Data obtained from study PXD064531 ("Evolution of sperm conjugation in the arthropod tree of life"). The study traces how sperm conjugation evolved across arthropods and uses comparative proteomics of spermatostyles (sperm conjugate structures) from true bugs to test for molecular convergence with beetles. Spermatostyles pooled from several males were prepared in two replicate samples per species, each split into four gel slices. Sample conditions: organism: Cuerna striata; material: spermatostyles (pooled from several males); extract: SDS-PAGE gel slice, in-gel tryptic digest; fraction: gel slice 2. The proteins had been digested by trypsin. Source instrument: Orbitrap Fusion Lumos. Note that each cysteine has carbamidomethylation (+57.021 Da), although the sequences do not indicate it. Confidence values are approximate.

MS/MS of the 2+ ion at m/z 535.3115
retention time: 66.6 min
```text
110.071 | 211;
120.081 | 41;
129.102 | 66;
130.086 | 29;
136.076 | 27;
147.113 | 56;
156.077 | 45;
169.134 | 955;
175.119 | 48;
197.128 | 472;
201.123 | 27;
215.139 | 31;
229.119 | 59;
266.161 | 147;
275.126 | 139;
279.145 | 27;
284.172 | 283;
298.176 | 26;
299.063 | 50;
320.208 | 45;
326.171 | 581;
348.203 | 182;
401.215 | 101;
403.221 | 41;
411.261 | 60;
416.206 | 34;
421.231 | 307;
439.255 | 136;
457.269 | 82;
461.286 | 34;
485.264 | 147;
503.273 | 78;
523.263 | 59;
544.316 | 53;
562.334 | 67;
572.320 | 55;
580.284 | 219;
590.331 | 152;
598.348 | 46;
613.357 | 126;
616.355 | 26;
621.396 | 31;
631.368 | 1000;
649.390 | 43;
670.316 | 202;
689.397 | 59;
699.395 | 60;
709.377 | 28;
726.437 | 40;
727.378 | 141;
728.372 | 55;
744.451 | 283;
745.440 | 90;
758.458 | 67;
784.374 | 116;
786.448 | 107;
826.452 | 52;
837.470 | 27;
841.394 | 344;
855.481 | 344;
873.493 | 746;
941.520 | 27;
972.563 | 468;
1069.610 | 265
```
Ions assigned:
- 631.368: y5
- 169.134: a2
- 873.493: y7
- 326.171: b3
- 197.128: b2
- 972.563: y8
- 855.481: y7-H2O
- 421.231: y3
- 284.172: y2
- 744.451: y6
- 1069.610: parent
- 110.071: immonium H
- 348.203: int PLH
- 485.264: int PLHH
- 266.161: y2-H2O
- 275.126: int HH
- 439.255: b4
- 786.448: b7
- 758.458: a7
- 129.102: y1-H2O
- 411.261: a4
- 229.119: int VE
- 147.113: y1
- 649.390: b6
- 403.221: y3-H2O
- 461.286: int LPLH
- 621.396: a6
- 130.086: y1-NH3
- 201.123: int VE-CO
- 298.176: a3
Proposed sequence: PVELPLHHK (99%)
Modified residues: none
Elemental formula: C50H80N14O12
Calculated mass: 1068.6080 Da
Matched intensity: 73%
Bond coverage: 7 of 8
Peptide ends: one end was not made by the enzyme
Stretches of unproven order: P5-L6